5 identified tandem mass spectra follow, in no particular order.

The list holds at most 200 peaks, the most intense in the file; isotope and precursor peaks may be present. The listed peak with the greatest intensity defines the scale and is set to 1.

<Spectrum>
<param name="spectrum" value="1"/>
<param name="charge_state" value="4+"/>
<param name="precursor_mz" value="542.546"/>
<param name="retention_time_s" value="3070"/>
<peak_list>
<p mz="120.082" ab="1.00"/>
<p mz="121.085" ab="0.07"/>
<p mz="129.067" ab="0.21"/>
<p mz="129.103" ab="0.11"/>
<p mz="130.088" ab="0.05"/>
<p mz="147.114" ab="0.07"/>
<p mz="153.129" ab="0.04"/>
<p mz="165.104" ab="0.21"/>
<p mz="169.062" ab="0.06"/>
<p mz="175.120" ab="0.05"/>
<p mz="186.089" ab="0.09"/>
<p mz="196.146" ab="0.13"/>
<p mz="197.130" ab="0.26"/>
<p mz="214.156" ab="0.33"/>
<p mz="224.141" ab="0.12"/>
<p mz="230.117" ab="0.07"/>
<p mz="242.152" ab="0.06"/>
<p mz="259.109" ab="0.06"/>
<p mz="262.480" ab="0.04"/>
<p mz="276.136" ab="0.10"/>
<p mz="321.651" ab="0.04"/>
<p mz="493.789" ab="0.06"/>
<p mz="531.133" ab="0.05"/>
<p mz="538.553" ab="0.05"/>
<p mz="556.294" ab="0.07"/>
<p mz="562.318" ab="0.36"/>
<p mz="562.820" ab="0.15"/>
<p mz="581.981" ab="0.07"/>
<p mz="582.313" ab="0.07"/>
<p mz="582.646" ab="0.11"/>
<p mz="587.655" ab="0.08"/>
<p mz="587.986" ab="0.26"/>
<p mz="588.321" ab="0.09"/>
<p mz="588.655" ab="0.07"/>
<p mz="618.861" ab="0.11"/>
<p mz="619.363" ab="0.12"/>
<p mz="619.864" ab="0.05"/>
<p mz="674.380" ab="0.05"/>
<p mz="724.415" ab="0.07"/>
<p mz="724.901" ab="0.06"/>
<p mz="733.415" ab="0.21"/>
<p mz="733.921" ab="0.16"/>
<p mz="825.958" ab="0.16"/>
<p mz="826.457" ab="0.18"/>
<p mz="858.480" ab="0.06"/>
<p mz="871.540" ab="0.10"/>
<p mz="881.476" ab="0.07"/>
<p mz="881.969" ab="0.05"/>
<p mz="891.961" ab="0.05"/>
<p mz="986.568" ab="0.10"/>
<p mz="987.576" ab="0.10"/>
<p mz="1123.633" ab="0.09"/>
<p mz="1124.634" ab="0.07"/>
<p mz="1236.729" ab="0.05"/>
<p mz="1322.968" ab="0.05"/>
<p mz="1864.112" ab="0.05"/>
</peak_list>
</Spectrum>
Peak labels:
imm F 120.082
y9(2+) 562.318
a2 214.156
y12(2+) 733.415
y14(2+)+i 826.457
y14(2+) 825.958
y12(2+)+i 733.921
y9(2+)+i 562.820
b2-18 224.141
y10(2+)+i 619.363
y10(2+) 618.861
y1-18 129.103
internal-FQ 276.136
y8 986.568
y7 871.540
y8+i 987.576
internal-QG 186.089
y9 1123.633
internal-QT 230.117
y9+i 1124.634
b5-18 556.294
imm F+i 121.085
y15-17(2+) 881.476
y1 147.114
y12-18(2+) 724.415
b2 242.152
y8(2+) 493.789
y12-17(2+) 724.901
y10(2+)+2i 619.864
y11-17(2+) 674.380
y1-17 130.088
Best candidate: QIFQGQTQIHDILRDLNK
Reliability: 90%

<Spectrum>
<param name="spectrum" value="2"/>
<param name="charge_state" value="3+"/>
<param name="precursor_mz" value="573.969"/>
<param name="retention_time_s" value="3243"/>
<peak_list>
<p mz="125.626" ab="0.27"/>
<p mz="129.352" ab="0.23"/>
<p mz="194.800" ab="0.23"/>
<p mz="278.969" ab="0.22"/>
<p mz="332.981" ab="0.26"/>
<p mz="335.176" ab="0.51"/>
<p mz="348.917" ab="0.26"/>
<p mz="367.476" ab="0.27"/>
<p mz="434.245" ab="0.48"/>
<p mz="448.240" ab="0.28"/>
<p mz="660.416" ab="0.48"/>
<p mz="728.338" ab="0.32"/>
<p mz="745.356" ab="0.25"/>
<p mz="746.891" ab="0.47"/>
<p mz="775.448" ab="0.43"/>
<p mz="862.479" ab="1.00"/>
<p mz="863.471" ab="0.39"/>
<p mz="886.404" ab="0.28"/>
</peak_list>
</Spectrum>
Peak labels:
y8 862.479
y3 335.176
y4 434.245
y6 660.416
y14(2+) 746.891
y7 775.448
b7 745.356
Best candidate: INQSSTNLSDLLVGMK
Reliability: 90%

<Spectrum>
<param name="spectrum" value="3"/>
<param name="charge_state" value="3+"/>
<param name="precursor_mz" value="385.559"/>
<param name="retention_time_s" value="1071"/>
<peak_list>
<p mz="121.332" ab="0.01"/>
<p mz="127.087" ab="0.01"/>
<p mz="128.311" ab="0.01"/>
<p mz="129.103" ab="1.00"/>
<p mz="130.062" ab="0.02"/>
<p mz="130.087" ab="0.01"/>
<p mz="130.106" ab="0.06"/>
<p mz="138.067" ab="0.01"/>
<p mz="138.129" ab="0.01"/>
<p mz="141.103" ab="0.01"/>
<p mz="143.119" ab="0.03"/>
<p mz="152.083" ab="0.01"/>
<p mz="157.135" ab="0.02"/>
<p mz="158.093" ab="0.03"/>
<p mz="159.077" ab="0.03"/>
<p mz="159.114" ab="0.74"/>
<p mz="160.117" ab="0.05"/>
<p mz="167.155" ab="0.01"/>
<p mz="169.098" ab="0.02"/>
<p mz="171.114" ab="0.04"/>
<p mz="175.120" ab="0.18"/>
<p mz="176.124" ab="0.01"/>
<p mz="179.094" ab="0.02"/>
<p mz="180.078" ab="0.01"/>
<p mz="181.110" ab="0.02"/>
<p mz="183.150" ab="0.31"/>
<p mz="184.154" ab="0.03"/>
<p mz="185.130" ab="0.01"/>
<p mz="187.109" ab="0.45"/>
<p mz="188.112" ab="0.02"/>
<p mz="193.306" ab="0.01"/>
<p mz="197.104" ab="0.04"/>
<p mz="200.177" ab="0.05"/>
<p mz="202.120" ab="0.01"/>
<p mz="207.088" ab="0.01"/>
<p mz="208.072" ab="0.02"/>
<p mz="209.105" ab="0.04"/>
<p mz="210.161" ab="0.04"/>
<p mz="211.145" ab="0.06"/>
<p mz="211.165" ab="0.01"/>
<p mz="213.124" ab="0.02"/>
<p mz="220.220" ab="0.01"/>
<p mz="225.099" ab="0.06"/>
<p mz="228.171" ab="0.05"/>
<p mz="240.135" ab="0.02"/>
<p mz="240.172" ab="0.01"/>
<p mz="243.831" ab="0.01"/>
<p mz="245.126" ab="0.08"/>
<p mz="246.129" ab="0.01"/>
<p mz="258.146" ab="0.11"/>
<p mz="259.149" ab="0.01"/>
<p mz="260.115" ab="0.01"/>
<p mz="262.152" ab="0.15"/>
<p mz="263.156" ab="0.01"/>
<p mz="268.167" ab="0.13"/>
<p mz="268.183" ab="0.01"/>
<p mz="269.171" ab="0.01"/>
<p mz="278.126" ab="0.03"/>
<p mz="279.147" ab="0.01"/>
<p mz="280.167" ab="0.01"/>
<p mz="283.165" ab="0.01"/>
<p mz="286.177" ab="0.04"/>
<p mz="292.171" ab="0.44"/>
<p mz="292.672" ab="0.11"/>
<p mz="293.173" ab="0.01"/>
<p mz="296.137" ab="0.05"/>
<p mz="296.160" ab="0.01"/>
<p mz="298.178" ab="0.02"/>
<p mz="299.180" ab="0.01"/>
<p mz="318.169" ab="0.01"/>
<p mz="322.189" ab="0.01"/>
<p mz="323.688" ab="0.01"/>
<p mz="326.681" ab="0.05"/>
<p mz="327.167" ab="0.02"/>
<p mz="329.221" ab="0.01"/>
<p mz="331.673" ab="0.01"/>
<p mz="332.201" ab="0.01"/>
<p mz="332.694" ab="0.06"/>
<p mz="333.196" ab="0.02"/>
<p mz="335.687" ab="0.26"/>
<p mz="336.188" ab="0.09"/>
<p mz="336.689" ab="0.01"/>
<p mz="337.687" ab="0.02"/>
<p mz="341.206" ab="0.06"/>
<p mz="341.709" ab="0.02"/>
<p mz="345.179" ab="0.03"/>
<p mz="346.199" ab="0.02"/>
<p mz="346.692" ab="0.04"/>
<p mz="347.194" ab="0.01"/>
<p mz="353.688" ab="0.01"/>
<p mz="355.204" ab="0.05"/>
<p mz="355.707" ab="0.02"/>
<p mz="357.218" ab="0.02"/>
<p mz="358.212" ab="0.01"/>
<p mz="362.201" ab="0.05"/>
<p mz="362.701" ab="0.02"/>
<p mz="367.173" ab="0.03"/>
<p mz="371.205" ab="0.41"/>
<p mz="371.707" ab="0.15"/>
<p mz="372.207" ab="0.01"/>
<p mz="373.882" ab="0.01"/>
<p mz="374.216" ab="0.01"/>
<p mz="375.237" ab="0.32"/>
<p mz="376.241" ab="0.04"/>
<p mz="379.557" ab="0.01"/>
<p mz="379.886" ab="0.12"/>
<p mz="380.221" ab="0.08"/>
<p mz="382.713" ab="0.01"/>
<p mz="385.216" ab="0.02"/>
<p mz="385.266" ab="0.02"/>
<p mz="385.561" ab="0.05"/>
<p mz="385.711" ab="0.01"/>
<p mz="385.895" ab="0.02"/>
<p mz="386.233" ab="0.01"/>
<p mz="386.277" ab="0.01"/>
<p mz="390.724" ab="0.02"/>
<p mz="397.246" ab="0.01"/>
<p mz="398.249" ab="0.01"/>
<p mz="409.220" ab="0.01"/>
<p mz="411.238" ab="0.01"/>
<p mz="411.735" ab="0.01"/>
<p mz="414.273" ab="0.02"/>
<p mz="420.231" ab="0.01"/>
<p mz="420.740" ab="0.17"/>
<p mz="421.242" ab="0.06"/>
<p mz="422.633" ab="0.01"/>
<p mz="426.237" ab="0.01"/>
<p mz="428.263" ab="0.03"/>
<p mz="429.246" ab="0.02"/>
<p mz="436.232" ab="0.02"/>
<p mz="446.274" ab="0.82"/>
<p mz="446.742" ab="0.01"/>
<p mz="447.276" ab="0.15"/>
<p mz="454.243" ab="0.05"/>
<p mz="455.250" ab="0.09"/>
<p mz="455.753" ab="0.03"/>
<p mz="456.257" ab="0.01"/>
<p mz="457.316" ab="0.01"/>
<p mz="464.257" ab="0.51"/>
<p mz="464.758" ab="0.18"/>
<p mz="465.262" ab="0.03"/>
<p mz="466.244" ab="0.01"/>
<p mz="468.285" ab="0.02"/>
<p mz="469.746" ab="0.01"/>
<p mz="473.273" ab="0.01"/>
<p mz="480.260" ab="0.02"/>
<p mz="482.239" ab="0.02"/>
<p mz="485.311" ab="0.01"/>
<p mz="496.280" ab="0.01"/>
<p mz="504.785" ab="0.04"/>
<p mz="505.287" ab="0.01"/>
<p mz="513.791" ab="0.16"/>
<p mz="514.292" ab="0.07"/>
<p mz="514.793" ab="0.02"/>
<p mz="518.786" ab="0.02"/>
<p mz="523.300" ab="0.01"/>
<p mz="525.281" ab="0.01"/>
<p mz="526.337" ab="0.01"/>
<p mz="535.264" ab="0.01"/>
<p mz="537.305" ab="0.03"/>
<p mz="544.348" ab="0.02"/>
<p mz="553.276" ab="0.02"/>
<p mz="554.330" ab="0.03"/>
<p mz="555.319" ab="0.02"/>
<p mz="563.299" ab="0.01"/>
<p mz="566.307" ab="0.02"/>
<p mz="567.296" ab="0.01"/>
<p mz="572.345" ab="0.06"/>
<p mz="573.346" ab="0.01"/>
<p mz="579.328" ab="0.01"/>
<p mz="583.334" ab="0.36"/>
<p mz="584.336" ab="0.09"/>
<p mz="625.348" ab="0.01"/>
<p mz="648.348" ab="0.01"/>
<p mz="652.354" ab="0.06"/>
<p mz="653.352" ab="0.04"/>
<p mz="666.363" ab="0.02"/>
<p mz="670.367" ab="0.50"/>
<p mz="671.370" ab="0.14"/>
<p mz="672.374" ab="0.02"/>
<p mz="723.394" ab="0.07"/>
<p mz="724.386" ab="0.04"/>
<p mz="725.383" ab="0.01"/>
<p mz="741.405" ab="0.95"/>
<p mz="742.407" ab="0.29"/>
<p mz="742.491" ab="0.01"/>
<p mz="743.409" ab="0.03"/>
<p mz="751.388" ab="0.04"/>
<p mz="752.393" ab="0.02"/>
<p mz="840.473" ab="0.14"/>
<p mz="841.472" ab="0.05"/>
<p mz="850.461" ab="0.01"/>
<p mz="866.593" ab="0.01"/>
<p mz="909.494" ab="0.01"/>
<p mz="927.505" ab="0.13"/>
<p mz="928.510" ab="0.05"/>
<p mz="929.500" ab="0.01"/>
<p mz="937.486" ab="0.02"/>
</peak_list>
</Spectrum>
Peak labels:
y7 741.405
y4 446.274
internal-VS-28 159.114
y9(2+) 464.257
y6 670.367
internal-VS 187.109
y5(2+) 292.171
y7(2+) 371.205
y5 583.334
y3 375.237
y7+i 742.407
y6(2+) 335.687
y9(2+)+i 464.758
y1 175.120
y8(2+) 420.740
y10(2+) 513.791
y7(2+)+i 371.707
y2 262.152
y4+i 447.276
y6+i 671.370
y8 840.473
y9 927.505
internal-VSV-18 268.167
precursor-17(3+) 379.886
internal-SVA 258.146
y5(2+)+i 292.672
y9-18(2+) 455.250
y5+i 584.336
y6(2+)+i 336.188
precursor-17(3+)+i 380.221
y2-17 245.126
y10(2+)+i 514.292
y7-18 723.394
y6-18 652.354
b6 572.345
b2-17 211.145
y8(2+)+i 421.242
internal-SH 225.099
precursor(3+) 385.561
y7-18(2+) 362.201
internal-ASH 296.137
a2 200.177
b7(2+) 355.204
internal-VS-28+i 160.117
y6-18(2+) 326.681
y9+i 928.510
b2 228.171
y8+i 841.472
b7-17(2+) 346.692
internal-VA 171.114
b2-18 210.161
y3+i 376.241
internal-SH-28 197.104
internal-VSV 286.177
internal-HA 209.105
y6-18+i 653.352
y10-18(2+) 504.785
internal-AS 159.077
b6-18 554.330
internal-ASHA 367.173
y9(2+)+2i 465.262
y4-18 428.263
y1-17 158.093
y9-18(2+)+i 455.753
internal-VA-28 143.119
internal-ASH-18 278.126
internal-SVAS 345.179
y7+2i 743.409
b6-17 555.319
b7(2+)+i 355.707
precursor(3+)+i 385.895
internal-VSVA 357.218
y5-17 566.307
y10(2+)+2i 514.793
b4 414.273
internal-VS+i 188.112
internal-SVA-18 240.135
b8(2+) 390.724
a6 544.348
y7-18(2+)+i 362.701
internal-AI-28 157.135
b5-17 468.285
y4-17 429.246
b3-17 298.178
internal-HA-28 181.110
internal-VS-18 169.098
y6+2i 672.374
b7-18(2+) 346.199
precursor-18(3+) 379.557
y6(2+)+2i 336.689
b5 485.311
internal-HAI 322.189
internal-SH-18 207.088
b6+i 573.346
y8-18(2+) 411.735
internal-VSV-18+i 269.171
b4-17 397.246
internal-AI 185.130
b7-17(2+)+i 347.194
y9-18 909.494
y10-18(2+)+i 505.287
a4 386.277
y1+i 176.124
y2+i 263.156
a5 457.316
y3-17 358.212
y5(2+)+2i 293.173
internal-SHAI 409.220
y5-18(2+) 283.165
y9-18(2+)+2i 456.257
y2-17+i 246.129
precursor(3+)+2i 386.233
b2-18+i 211.165
y7(2+)+2i 372.207
internal-SVA+i 259.149
Best candidate: KVSVASHAISR
Reliability: 99%

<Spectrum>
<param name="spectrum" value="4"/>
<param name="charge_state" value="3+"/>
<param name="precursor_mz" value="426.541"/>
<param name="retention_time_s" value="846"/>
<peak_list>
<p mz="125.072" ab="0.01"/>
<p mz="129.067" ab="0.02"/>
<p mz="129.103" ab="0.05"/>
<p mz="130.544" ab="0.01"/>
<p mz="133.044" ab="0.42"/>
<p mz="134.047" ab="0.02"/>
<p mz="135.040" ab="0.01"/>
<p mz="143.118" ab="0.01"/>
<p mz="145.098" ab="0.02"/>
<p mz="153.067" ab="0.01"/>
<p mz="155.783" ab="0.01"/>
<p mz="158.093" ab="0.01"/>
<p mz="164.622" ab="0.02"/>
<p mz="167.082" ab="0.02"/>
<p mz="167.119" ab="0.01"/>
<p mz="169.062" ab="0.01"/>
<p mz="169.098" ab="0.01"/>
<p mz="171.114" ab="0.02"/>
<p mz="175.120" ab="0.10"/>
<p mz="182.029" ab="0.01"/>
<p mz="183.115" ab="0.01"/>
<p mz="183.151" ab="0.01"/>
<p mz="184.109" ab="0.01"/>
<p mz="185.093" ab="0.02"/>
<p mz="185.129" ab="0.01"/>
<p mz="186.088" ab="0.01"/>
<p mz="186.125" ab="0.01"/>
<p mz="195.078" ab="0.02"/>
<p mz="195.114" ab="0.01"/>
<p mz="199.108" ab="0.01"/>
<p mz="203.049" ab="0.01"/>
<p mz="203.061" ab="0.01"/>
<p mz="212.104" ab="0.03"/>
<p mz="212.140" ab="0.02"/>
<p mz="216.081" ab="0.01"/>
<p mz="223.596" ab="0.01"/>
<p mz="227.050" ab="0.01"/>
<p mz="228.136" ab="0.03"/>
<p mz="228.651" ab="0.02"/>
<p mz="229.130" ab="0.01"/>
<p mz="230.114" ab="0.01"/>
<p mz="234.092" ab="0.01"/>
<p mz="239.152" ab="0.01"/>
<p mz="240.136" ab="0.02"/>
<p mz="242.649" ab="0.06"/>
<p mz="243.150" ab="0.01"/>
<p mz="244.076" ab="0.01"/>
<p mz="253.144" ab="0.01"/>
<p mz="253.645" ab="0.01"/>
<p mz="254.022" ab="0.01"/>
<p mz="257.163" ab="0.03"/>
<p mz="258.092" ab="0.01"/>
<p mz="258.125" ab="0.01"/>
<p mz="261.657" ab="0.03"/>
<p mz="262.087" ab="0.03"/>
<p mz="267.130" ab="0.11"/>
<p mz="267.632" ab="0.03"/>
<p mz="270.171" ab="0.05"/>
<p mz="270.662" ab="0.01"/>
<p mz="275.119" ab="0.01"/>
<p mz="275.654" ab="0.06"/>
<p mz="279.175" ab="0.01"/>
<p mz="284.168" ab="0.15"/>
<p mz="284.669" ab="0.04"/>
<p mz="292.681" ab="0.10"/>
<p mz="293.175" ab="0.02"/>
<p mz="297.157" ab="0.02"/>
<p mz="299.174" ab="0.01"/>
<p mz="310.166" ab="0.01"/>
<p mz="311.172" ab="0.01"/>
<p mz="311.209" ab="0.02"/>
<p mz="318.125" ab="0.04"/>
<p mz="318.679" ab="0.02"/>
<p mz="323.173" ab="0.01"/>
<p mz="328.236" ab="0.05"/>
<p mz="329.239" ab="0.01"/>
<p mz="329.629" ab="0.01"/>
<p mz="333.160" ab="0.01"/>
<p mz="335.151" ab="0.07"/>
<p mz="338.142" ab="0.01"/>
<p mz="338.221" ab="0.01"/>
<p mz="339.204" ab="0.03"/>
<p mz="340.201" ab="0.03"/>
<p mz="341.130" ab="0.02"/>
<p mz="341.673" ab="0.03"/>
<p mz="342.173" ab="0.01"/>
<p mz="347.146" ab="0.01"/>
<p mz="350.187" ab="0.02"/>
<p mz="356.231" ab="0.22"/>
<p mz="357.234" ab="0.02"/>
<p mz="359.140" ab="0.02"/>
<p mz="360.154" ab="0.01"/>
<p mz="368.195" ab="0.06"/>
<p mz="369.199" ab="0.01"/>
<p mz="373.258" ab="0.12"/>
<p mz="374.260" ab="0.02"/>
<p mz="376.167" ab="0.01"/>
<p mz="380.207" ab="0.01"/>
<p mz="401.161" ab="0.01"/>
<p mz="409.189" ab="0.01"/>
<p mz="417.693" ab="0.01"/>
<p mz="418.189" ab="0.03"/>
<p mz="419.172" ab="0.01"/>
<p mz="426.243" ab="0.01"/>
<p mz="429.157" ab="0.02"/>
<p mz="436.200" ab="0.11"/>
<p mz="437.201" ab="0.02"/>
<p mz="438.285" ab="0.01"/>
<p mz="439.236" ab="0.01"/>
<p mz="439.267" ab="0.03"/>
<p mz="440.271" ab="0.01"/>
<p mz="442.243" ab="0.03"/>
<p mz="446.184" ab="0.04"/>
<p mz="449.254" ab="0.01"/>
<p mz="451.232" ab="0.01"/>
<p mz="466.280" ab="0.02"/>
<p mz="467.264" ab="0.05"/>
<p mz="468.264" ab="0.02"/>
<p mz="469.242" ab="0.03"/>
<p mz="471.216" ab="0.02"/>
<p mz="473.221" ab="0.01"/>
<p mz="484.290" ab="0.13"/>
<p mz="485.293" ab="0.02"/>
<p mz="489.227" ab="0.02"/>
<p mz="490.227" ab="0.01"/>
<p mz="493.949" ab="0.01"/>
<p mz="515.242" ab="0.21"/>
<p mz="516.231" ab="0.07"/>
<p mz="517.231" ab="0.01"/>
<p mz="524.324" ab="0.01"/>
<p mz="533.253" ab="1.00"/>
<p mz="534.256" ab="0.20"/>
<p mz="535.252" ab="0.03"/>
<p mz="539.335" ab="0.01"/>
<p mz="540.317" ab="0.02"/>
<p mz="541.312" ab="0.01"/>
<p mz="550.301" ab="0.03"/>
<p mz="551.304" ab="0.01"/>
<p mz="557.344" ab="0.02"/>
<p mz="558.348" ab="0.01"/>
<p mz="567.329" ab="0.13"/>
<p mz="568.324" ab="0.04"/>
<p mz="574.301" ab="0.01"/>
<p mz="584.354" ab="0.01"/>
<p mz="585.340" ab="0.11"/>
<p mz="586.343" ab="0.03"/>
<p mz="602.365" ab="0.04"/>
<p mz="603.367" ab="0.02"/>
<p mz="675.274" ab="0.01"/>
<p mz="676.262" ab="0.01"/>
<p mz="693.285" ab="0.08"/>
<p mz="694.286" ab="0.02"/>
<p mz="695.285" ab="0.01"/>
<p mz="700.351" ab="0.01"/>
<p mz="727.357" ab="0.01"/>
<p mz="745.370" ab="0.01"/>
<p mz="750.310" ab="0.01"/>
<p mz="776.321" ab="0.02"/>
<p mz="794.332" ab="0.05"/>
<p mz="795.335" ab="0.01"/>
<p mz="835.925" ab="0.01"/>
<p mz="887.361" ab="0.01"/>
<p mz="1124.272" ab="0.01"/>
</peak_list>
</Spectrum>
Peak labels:
y4 533.253
imm C(cam) 133.044
b4 356.231
y4-18 515.242
y4+i 534.256
b6-18(2+) 284.168
b5 484.290
b6-18 567.329
b6 585.340
y4(2+) 267.130
y3 436.200
y1 175.120
y5 693.285
y4-17 516.231
y2 335.151
b5(2+) 242.649
y6 794.332
a4 328.236
b5-17 467.264
y2-17 318.125
b6-18(2+)+i 284.669
internal-TC(cam) 262.087
b3 257.163
y3-18 418.189
b6+i 586.343
internal-QT-18 212.104
b4-17 339.204
internal-VQ 228.136
y4(2+)+i 267.632
b3-17 240.136
b6(2+) 293.175
b4+i 357.234
y3+i 437.201
y5+i 694.286
b5-18 466.280
imm C(cam)+i 134.047
b5-17+i 468.264
internal-TC(cam)P-18 341.130
internal-GA 129.067
b5+i 485.293
internal-AV 171.114
internal-TC(cam)P 359.140
y6-18 776.321
a6 557.344
internal-QT 230.114
internal-TC(cam)-28 234.092
y5-18(2+) 338.142
y1-17 158.093
y3-17 419.172
b7 745.370
y4-17+i 517.231
y5-18 675.274
b4-18 338.221
b5(2+)+i 243.150
b2 186.125
internal-TC(cam)-18 244.076
y6+i 795.335
internal-PT 199.108
y5-17 676.262
internal-AV-28 143.118
internal-C(cam)P 258.092
a6+i 558.348
b2-17 169.098
y4-18(2+) 258.125
b7-18 727.357
y5(2+) 347.146
a4+i 329.239
y5+2i 695.285
internal-AVQ 299.174
b3-18 239.152
Best candidate: KGAVQTC(cam)PTC(cam)R
Reliability: 99%

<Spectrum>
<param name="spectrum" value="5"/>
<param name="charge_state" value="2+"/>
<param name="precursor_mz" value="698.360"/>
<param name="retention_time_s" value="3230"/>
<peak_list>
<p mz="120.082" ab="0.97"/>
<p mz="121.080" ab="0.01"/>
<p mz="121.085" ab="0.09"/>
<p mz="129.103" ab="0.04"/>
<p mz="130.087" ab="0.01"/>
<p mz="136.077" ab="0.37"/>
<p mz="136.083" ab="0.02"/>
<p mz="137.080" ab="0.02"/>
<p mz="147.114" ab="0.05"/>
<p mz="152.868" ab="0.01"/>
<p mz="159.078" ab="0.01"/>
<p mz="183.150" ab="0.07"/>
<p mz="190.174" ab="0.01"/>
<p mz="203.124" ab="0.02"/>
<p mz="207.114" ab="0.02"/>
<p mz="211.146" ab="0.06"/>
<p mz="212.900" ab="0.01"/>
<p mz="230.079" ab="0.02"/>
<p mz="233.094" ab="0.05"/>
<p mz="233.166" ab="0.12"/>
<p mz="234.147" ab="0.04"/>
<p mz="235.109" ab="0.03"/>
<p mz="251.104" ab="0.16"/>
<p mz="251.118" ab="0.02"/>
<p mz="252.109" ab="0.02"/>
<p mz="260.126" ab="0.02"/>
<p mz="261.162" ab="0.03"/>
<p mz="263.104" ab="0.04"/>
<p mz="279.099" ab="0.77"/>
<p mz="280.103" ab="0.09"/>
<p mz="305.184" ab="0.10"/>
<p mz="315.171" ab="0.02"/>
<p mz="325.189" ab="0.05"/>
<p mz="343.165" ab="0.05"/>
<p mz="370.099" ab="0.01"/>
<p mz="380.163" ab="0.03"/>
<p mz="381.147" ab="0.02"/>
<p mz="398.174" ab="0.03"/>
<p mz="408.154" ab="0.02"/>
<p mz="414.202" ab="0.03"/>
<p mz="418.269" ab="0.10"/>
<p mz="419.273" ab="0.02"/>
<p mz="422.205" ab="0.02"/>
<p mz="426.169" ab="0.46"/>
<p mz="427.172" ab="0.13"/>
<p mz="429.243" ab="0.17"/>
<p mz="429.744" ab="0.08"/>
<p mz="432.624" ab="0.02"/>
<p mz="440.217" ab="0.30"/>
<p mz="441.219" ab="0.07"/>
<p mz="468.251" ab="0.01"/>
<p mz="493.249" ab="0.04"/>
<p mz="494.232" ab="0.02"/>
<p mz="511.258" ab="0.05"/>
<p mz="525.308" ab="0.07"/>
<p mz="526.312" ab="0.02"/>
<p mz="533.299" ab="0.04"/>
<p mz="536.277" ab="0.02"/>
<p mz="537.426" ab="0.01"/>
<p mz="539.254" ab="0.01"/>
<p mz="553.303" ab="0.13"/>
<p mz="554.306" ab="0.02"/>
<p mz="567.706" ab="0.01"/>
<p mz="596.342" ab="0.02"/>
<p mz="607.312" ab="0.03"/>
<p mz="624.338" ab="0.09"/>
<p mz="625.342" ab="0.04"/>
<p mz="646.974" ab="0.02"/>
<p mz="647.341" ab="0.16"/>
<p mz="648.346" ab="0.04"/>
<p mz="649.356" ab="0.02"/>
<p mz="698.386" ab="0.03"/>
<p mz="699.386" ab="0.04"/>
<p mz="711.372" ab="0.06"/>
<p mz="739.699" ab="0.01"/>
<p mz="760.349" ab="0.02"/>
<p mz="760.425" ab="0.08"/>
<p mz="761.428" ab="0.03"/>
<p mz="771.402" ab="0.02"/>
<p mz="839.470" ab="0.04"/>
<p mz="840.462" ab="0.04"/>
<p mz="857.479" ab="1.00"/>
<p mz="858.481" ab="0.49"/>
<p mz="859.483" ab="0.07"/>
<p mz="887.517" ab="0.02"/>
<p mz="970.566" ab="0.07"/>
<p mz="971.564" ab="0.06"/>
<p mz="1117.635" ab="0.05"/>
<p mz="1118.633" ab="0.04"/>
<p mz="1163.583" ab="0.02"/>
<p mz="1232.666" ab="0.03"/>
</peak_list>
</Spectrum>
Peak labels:
y8 857.479
imm F 120.082
b2 279.099
y8+i 858.481
b3 426.169
imm Y 136.077
internal-PIND 440.217
y8(2+) 429.243
y6 647.341
a2 251.104
internal-PINDI 553.303
b3+i 427.172
internal-FL-28 233.166
y3 305.184
y4 418.269
internal-PINDIA 624.338
b2+i 280.103
imm F+i 121.085
y8(2+)+i 429.744
y7 760.425
y9 970.566
internal-LP-28 183.150
internal-PIND+i 441.219
y8+2i 859.483
internal-LP 211.146
y9+i 971.564
internal-IND 343.165
a4 511.258
y10 1117.635
internal-PIN 325.189
y1 147.114
y2 234.147
y8-18 839.470
y1-18 129.103
y5 533.299
internal-DF 263.104
y10+i 1118.633
y6+i 648.346
internal-PINDIA+i 625.342
a3 398.174
internal-DF-28 235.109
internal-NDIA 414.202
internal-FL 261.162
y11 1232.666
y7+i 761.428
imm Y+i 137.080
internal-ND 230.079
y4+i 419.273
a2+i 252.109
y6-18(2+) 315.171
internal-PINDI+i 554.306
b3-18 408.154
b4 539.254
y1-17 130.087
internal-AS 159.078
Best candidate: YDFLPINDIASK
Reliability: 99%

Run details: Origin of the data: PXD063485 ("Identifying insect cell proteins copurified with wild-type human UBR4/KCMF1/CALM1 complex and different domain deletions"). The sample comes from Trichoplusia ni. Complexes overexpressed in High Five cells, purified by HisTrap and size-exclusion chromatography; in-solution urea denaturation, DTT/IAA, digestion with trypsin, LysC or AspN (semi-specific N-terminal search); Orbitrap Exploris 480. Sample conditions: strain: High Five cells; material: purified recombinant human UBR4/KCMF1/CALM1 complex with copurified insect proteins; extract: HisTrap affinity and size-exclusion purification. The protein sample was treated with trypsin for digestion. For these measurements the instrument was Orbitrap Exploris 480 and fragmentation was done by HCD.